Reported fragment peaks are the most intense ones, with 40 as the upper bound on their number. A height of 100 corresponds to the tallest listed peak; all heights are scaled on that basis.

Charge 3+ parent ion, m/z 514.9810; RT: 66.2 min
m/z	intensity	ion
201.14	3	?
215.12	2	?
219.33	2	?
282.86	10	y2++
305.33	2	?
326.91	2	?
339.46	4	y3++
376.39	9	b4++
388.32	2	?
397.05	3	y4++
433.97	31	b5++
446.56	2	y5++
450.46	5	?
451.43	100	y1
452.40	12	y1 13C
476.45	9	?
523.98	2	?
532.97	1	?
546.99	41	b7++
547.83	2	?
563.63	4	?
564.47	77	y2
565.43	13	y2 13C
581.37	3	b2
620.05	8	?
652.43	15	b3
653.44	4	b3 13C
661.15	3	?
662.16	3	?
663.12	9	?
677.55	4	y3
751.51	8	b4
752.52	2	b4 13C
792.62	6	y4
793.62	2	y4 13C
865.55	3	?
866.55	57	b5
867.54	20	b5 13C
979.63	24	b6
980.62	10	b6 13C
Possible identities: {"(+304.21)-EFAVDIIK(+304.21)": "99%"}
Chemical formula: C58[13C]14H119N15[15N]2O19
Mass error: -4.3 ppm
Explained intensity: 88%
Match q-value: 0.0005
Protein match: inorganic diphosphatase (Ppa1, Q499R7)
Residues: 256-263
Order not shown by the fragments: E1-F2

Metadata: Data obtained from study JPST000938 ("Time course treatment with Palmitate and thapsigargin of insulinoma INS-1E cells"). The specimen is from Rattus rattus. Conditions of this sample: material: INS-1E insulinoma cells; strain: INS-1E. Enzyme used for proteolysis: trypsin. Measured on LTQ Orbitrap Velos (CID). Fragments were measured at unit resolution, so match them within 0.5 m/z.